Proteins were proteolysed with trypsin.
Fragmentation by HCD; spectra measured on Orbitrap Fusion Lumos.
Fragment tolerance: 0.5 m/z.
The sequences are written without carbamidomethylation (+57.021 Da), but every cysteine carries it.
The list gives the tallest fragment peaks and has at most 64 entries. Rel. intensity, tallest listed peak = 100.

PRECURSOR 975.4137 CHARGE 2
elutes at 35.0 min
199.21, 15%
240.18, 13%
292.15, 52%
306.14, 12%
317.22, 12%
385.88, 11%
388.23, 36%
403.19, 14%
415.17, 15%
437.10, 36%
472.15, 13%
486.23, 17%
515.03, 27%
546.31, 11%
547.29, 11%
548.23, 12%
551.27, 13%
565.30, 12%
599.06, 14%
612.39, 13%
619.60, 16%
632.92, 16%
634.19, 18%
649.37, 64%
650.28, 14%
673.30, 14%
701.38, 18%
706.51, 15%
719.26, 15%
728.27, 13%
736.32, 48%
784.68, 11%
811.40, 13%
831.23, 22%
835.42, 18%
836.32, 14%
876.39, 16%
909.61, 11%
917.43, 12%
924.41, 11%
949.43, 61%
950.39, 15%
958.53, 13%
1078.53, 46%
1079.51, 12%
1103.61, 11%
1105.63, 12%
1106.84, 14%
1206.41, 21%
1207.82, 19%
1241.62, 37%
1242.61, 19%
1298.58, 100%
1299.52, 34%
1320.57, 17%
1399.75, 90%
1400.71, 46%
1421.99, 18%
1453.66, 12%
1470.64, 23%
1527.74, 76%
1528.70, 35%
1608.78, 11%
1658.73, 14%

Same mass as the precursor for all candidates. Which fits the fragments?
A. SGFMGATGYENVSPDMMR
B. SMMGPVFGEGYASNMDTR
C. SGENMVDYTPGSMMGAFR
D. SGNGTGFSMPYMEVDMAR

The answer is SGFMGATGYENVSPDMMR, option A.

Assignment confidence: very high
Peak annotations: 306.14 = y2; 437.10 = y3; 649.37 = y5; 736.32 = y6; 835.42 = y7; 949.43 = y8; 1078.53 = y9; 1241.62 = y10; 1298.58 = y11; 1399.75 = y12; 1470.64 = y13; 1527.74 = y14; 1658.73 = y15; 292.15 = b3; 551.27 = b6; 719.26 = y6-17; 1453.66 = y13-17; 650.28 = y5 isotope; 950.39 = y8 isotope; 1079.51 = y9 isotope; 1242.61 = y10 isotope; 1299.52 = y11 isotope; 1400.71 = y12 isotope; 1528.70 = y14 isotope